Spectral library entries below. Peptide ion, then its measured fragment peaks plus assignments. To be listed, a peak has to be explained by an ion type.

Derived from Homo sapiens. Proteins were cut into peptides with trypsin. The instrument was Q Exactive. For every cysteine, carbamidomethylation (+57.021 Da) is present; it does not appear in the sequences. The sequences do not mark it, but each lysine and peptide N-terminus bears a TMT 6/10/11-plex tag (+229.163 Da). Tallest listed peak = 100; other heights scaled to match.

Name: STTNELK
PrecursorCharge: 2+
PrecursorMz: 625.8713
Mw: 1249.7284
mz	I(rel)	ion
230.170	100	whole tag
289.208	7	a1
317.203	11	b1
376.276	27	y1
390.256	5	a2
418.251	7	b2
489.361	9	y2
491.305	3	a3
501.287	2	b3-H2O
519.299	5	b3
605.347	4	a4
618.404	4	y3
633.342	12	b4
732.447	3	y4
734.390	12	a5
762.387	16	b5
833.493	3	y5
847.474	3	a6
875.473	5	b6
934.546	2	y6
Assignment confidence: confident

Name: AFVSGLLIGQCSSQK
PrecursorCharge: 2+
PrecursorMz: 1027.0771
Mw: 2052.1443
mz	I(rel)	ion
230.170	100	whole tag
273.213	15	a1
301.207	29	b1
376.275	34	y1
420.280	12	a2
448.275	24	b2
547.344	10	b3
634.374	11	b4
691.396	37	b5
776.485	14	a6
804.482	14	b6
917.561	9	b7
1023.515	8	y7
Assignment confidence: confident

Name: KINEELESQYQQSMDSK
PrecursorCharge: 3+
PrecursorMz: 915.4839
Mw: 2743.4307
mz	I(rel)	ion
101.071	13	imm(Q)
102.055	2	imm(E)
136.076	21	imm(Y)
216.098	11	internal SQ
230.170	65	whole tag
243.134	2	internal EL
292.130	6	internal QY
350.761	4	b2++
376.276	18	y1
463.308	60	y2
559.433	15	a1
560.325	3	y3-H2O
578.335	23	y3
587.428	33	b1
672.517	12	a2
700.513	7	b2
709.375	16	y4
786.563	5	a3
796.408	31	y5
814.556	21	b3
906.456	4	y6-H2O
907.442	9	y6-NH3
924.466	9	y6
943.599	36	b4
1035.498	7	y7-NH3
1044.647	45	a5
1052.526	5	y7
1072.642	100	b5
1157.731	16	a6
1185.725	39	b6
1215.593	3	y8
1286.773	13	a7
1314.768	54	b7
1373.801	5	a8
1383.790	15	b8-H2O
1401.803	22	b8
1501.859	4	a9
1511.845	6	b9-H2O
1529.859	9	b9
Assignment confidence: confident

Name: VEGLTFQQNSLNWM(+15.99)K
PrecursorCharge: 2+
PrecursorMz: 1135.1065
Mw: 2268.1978
mz	I(rel)	ion
230.170	100	whole tag
257.122	1	internal QQ
276.135	2	internal FQ
301.243	37	a1
329.238	33	b1
376.276	31	y1
430.286	8	a2
458.281	34	b2
459.314	32	y2-CH4SO
515.301	27	b3
523.311	5	y2
600.393	19	a4
628.385	24	b4
645.391	21	y3-CH4SO
701.437	5	a5
711.424	8	b5-H2O
729.435	24	b5
759.435	18	y4-CH4SO
823.433	2	y4
848.508	6	a6
858.488	7	b6-H2O
876.507	10	b6
959.552	9	y6-CH4SO
976.567	2	a7
1004.564	17	b7
1073.591	7	y7-CH4SO
1132.617	7	b8
1137.597	2	y7
1201.650	5	y8-CH4SO
1246.654	6	b9
1315.694	1	b10-H2O
1333.699	6	b10
1446.779	2	b11
1577.822	5	y11-CH4SO
1746.923	2	b13
Assignment confidence: confident

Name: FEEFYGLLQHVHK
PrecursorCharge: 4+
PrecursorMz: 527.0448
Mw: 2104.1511
mz	I(rel)	ion
101.071	3	imm(Q)
102.055	6	imm(E)
110.071	18	imm(H)
120.081	67	imm(F)
136.076	100	imm(Y)
143.118	5	internal GL-CO
171.113	5	internal GL
209.140	8	internal HV-CO
221.092	4	internal YG
230.170	38	whole tag
237.134	10	internal HV
242.150	5	internal LQ
266.125	4	internal QH
284.198	3	internal GLL
334.176	4	internal YGL
349.244	6	a1
365.193	3	internal QHV
376.275	43	y1
377.238	15	b1
379.208	7	internal LQH
478.286	13	a2
506.281	39	b2
513.334	81	y2
607.328	25	a3
612.403	28	y3
635.323	82	b3
749.462	29	y4
754.396	17	a4
782.392	39	b4
860.500	13	y5-NH3
945.454	3	b5
1002.474	6	b6
1160.710	13	y8
1323.772	4	y9
Assignment confidence: confident